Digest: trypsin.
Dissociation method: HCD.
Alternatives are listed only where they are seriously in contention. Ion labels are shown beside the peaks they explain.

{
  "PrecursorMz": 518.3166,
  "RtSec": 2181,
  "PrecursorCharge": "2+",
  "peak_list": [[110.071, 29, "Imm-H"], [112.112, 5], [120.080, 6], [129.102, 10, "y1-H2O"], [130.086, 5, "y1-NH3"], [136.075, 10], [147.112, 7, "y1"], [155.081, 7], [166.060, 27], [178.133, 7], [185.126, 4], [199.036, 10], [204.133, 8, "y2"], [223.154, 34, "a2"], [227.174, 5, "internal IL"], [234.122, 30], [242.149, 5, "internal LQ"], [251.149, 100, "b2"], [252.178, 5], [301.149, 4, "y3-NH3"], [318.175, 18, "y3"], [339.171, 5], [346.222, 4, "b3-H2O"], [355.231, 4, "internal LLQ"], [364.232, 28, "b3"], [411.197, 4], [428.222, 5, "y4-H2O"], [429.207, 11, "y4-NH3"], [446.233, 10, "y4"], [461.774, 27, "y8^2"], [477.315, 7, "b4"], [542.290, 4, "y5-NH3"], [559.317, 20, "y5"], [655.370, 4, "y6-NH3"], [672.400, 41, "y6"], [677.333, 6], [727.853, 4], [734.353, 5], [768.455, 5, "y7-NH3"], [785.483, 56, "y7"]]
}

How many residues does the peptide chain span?
Its length is 9 residues.

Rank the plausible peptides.
LHILLQNGK
Posterior probability: 99%